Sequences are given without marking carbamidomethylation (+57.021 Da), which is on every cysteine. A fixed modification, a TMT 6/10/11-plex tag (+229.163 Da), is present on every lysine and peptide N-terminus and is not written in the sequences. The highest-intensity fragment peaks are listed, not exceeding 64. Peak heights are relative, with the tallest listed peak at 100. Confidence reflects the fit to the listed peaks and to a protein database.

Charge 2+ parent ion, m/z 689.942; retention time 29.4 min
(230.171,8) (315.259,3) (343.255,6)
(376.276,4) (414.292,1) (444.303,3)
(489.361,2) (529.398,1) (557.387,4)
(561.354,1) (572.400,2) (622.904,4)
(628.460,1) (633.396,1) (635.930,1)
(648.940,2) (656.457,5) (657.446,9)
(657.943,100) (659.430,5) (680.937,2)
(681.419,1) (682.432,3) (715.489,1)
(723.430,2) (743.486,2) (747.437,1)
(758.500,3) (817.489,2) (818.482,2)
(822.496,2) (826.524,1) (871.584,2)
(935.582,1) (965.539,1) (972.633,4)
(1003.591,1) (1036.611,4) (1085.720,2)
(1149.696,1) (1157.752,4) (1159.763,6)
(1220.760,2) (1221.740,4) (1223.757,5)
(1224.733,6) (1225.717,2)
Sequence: LTLVSM(ox)LK
Confidence in the match: confident
Chemical formula: C57[13C]8H117N11[15N]2O16S
Share of listed intensity explained: 71%
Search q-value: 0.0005
From protein: Calcium-transporting ATPase (CHLRE_12g505350v5, A0A2K3D2Z5)
Taxon: Chlamydomonas reinhardtii
Measured neutral mass: 1377.869 Da
Order not fixed by the main ion series: none
Fragment assignments:
(230.171,8)[intact tag] (315.259,3)[a1] (343.255,6)[b1]
(376.276,4)[y1] (414.292,1)[unknown] (444.303,3)[b2]
(489.361,2)[y2] (529.398,1)[unknown] (557.387,4)[b3]
(561.354,1)[unknown] (572.400,2)[y3-CH4SO] (622.904,4)[unknown]
(628.460,1)[a4] (633.396,1)[unknown] (635.930,1)[unknown]
(648.940,2)[unknown] (656.457,5)[b4] (657.446,9)[unknown]
(657.943,100)[prec-CH4SO^2] (659.430,5)[y4-CH4SO] (680.937,2)[prec-H2O^2]
(681.419,1)[unknown] (682.432,3)[unknown] (715.489,1)[a5]
(723.430,2)[y4] (743.486,2)[b5] (747.437,1)[unknown]
(758.500,3)[y5-CH4SO] (817.489,2)[unknown] (818.482,2)[unknown]
(822.496,2)[y5] (826.524,1)[b6-CH4SO] (871.584,2)[y6-CH4SO]
(935.582,1)[y6] (965.539,1)[unknown] (972.633,4)[y7-CH4SO]
(1003.591,1)[unknown] (1036.611,4)[unknown] (1085.720,2)[unknown]
(1149.696,1)[unknown] (1157.752,4)[unknown] (1159.763,6)[unknown]
(1220.760,2)[unknown] (1221.740,4)[unknown] (1223.757,5)[unknown]
(1224.733,6)[unknown] (1225.717,2)[unknown]

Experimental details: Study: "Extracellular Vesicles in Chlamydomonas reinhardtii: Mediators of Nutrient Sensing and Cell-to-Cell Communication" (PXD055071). The biological source of the sample is Chlamydomonas reinhardtii. The sample: material: extracellular vesicles from culture medium. Digestion enzyme: trypsin. Instrument and fragmentation method: Orbitrap Fusion, HCD.